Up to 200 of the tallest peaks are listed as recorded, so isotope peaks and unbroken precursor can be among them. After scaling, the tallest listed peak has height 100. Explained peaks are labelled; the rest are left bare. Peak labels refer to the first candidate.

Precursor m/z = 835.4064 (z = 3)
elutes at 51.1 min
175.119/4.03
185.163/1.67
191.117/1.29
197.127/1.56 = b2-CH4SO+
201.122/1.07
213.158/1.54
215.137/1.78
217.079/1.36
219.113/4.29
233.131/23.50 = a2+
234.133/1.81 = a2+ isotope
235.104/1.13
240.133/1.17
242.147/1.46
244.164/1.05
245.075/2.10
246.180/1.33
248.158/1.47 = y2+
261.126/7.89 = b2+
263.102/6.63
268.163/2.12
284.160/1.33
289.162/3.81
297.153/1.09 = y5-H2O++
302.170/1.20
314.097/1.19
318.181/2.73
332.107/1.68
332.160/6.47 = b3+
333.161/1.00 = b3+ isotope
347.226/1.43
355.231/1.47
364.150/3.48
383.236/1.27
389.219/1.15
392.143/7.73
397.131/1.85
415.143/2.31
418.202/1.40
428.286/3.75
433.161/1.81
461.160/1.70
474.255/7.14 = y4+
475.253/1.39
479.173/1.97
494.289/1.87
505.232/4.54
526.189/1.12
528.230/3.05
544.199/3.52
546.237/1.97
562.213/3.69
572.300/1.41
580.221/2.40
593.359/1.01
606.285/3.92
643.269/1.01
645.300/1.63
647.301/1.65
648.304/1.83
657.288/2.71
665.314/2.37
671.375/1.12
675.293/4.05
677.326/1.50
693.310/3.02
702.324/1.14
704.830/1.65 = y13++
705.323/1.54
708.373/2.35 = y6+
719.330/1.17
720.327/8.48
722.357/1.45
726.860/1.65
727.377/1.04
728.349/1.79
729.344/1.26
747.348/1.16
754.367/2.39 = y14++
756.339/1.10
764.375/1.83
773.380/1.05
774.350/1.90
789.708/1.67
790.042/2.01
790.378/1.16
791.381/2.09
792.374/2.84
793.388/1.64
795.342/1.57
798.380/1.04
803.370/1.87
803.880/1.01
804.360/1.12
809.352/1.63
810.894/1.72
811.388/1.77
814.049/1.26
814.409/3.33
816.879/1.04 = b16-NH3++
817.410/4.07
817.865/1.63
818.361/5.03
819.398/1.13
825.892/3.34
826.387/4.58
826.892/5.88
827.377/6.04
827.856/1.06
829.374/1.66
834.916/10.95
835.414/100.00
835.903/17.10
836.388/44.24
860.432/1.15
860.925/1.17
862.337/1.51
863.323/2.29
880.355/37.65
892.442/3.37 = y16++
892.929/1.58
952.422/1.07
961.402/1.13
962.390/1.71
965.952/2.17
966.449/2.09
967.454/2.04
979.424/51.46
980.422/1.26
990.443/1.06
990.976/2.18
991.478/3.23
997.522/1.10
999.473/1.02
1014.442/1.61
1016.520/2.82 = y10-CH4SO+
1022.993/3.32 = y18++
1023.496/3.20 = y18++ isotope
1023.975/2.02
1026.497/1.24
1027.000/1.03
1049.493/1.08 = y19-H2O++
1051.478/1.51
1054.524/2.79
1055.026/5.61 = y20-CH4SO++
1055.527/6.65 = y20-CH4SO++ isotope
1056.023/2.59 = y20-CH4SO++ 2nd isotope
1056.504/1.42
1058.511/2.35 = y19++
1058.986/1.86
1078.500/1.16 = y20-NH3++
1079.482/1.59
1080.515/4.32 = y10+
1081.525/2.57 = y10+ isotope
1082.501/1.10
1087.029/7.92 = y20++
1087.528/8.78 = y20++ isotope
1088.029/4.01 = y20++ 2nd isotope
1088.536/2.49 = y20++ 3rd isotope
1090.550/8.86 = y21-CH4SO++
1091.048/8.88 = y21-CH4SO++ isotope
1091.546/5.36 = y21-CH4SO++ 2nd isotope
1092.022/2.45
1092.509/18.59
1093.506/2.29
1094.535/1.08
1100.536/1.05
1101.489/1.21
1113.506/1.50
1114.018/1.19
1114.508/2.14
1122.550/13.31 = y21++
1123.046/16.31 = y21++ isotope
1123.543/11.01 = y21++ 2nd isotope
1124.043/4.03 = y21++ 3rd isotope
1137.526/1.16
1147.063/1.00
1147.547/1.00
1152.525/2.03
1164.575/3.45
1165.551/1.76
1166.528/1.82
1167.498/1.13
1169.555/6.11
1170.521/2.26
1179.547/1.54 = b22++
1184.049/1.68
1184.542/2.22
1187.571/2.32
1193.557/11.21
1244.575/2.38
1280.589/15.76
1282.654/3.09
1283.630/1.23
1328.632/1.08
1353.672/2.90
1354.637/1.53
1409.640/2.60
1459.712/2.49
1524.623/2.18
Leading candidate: M(+15.99)IAGANFYIVGRDPAGM(+15.99)PHPETK [very likely, 90%]
Elemental formula: C110H170N30O33S2
Theoretical neutral mass: 2503.1988 Da
Mass error: -0.6 ppm
Matched intensity: 23%
Cleavages seen: 12 of 22
Neutral mass: 2503.197 Da
Residues the ladder does not order: M1-I2, N6-F7, Y8-I9, G11-D13, P14-M17, P18-H19, P20-E21
Probably co-isolated: FDESTIVC(+57.02)NTSEGGR/2 at m/z 836.37, with y1+ 175.119, b2+ 263.102, y3+ 289.162, b3+ 392.143, y4+ 418.202, b4+ 479.173, y5+ 505.232, b5+ 580.221, y6+ 606.285, b6+ 693.310, y7+ 720.327, b7+ 792.374, y8+ 880.355, y9+ 979.424, y10+ 1092.509, b10+ 1167.498, y11+ 1193.557, y12+ 1280.589, y13+ 1409.640

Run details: The analysed material came from Mus musculus. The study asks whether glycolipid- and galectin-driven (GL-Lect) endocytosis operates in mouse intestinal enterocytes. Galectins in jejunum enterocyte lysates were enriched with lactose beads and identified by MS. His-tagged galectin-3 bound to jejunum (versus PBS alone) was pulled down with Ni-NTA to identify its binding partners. Sample details: strain: C57BL/6; material: jejunum enterocytes. The proteins were cleaved with trypsin. Method used for fragmentation: HCD.